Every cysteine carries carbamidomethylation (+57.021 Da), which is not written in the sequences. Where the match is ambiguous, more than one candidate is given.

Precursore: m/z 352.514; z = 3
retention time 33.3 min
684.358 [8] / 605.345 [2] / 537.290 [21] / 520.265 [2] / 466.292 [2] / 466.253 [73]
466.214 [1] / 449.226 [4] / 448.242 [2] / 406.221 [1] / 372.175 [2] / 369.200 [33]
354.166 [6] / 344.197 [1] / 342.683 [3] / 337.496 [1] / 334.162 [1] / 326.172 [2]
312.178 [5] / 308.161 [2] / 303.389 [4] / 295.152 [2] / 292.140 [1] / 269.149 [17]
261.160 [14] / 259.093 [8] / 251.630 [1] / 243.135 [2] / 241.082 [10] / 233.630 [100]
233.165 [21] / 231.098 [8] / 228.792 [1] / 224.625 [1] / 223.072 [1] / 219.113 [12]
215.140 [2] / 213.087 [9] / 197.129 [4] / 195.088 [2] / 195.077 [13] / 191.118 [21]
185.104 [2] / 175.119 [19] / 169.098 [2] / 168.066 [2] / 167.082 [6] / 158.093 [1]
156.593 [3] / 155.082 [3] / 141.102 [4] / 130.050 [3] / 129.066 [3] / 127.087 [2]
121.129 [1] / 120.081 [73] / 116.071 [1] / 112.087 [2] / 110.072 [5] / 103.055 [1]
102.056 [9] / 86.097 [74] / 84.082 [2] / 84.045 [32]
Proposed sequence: EELFAPGHR
Reliability: high
PTMs: none
Elemental formula: C47H70N14O14
Theoretical neutral mass: 1054.5196 Da
Explained intensity: 90%
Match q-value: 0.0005
Labelled peaks: immonium E-H2O at 84.045; immonium L/I at 86.097; a1 at 102.056; immonium H at 110.072; immonium R-NH3 at 112.087; immonium F at 120.081; internal-PG-CO at 127.087; internal-AP-CO at 141.102; internal-PG at 155.082; y2++ at 156.593; y1-NH3 at 158.093; internal-AP at 169.098; y1 at 175.119; y3++ at 185.104; internal-FA-CO at 191.118; internal-GH at 195.088; internal-EL-CO at 215.140; internal-FA at 219.113; y6+++ at 228.792; a2 at 231.098; internal-LF-CO at 233.165; y4++ at 233.630; b2-H2O at 241.082; internal-EL at 243.135; b2 at 259.093; internal-LF at 261.160; y5++ at 269.149; internal-PGH at 292.140; y2-NH3 at 295.152; y2 at 312.178; y6++ at 342.683; b3-H2O at 354.166; y3 at 369.200; b3 at 372.175; y4-H2O at 448.242; y4-NH3 at 449.226; y4 at 466.253; y5-NH3 at 520.265; y5 at 537.290; y6 at 684.358

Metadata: The sample analysed here came from Methanococcus maripaludis. Conditions of this sample: strain: JJ (DSM 2067); genome: CP026606; material: cells; medium: McSe medium. The protein sample was treated with trypsin for digestion. The measurements used Q Exactive as the mass spectrometer and HCD for fragmentation.